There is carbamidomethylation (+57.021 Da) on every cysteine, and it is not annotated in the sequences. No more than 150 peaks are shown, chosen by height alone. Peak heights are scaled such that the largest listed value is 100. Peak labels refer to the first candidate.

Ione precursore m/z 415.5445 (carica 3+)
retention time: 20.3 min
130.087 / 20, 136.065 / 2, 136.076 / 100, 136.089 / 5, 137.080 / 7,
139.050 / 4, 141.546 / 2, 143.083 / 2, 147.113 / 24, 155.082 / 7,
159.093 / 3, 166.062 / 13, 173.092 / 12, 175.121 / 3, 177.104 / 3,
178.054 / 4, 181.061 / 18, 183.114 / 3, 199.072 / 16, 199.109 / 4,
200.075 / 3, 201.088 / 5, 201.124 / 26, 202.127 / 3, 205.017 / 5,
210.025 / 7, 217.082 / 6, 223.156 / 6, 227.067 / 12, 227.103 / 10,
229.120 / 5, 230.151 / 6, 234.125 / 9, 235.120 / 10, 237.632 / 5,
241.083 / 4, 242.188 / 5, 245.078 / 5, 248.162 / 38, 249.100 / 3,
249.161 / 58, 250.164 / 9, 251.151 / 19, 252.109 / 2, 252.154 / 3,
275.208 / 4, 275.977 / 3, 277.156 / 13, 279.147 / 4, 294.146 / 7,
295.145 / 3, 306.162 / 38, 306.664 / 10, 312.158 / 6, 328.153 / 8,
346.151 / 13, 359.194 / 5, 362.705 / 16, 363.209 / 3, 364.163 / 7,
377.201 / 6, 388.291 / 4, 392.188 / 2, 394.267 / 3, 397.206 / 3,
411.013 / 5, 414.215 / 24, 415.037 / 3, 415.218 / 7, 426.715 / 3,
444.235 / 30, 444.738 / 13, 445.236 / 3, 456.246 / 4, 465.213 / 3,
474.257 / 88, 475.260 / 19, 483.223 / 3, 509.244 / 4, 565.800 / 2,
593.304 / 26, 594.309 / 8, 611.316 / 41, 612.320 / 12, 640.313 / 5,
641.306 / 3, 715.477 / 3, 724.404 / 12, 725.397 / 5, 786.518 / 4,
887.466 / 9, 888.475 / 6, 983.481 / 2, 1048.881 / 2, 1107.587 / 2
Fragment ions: 130.087 y1-NH3 | 136.076 immonium Y | 137.080 immonium Y 13C | 147.113 y1 | 199.109 int. PE-CO | 217.082 a2 | 223.156 int. IH-CO | 227.067 b2-H2O | 227.103 int. PE | 229.120 y4-NH3++ | 230.151 y2-H2O | 235.120 int. HP | 237.632 y4++ | 245.078 b2 | 248.162 y2 | 249.161 int. IY-CO | 250.164 int. IY-CO 13C | 251.151 int. IH | 252.154 int. IH 13C | 277.156 int. IY | 306.162 y5++ | 306.664 y5++ 13C | 328.153 int. PET | 346.151 int. HPE-H2O | 359.194 y3-H2O | 362.705 y6++ | 363.209 y6++ 13C | 364.163 int. HPE | 377.201 y3 | 414.215 int. YIH | 415.218 int. YIH 13C | 444.235 y7++ | 444.738 y7++ 13C | 445.236 y7++ 13C2 | 456.246 y4-H2O | 465.213 int. HPET | 474.257 y4 | 475.260 y4 13C | 593.304 y5-H2O | 594.309 y5-H2O 13C | 611.316 y5 | 612.320 y5 13C | 724.404 y6 | 887.466 y7 | 888.475 y7 13C
Best candidate: EDIYIHPETK - 0.99
Modifications: none; Calculated monoisotopic mass: 1243.6085 Da; Precursor error: +2.6 ppm; Bonds covered: 8 of 9; Order not shown by the fragments: E1-D2

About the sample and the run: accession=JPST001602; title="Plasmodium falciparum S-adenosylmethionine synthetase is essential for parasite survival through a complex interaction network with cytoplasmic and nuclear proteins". Experimental condition: organism: Plasmodium falciparum; strain: NF54; extract: streptavidin pull-down of biotinylated proteins; method: nanoLC-MS/MS Orbitrap Exploris 480 DDA positive mode. Enzymatic digestion was performed using trypsin. The experiment used HCD for fragmentation.